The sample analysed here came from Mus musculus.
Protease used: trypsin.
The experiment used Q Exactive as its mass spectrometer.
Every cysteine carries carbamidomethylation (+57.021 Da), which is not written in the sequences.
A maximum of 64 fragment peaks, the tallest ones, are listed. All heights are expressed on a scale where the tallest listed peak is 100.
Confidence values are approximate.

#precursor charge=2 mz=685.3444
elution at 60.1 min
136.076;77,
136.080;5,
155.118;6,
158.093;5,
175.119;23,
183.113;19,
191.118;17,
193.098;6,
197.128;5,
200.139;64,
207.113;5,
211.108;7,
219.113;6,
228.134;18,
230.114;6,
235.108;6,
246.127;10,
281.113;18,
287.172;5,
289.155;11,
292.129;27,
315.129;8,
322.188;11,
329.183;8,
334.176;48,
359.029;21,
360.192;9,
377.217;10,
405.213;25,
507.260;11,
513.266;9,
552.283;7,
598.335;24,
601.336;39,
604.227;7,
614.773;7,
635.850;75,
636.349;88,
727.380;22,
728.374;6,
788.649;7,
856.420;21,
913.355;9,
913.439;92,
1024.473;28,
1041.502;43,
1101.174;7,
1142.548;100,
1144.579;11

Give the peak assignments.
175.119 is y1, 322.188 is y2, 598.335 is y4, 727.380 is y5, 856.420 is y6, 913.439 is y7, 1041.502 is y8, 1142.548 is y9, 228.134 is b2, 329.183 is b3, 158.093 is y1-NH3, 1024.473 is y8-NH3, 211.108 is b2-NH3, 200.139 is a2, 230.114 is int(TQ), 315.129 is int(QGE), 136.076 is immonium Y

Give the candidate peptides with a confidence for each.
- NLTQGEEYLFR (prob. 99%)

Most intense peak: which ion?
Peak at m/z 1142.548, assigned y9: the last 9 residues (TQGEEYLFR), charge 1+.

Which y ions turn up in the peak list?
y1, y2, y4, y5, y6, y7, y8 and y9.

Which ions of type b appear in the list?
b2 and b3.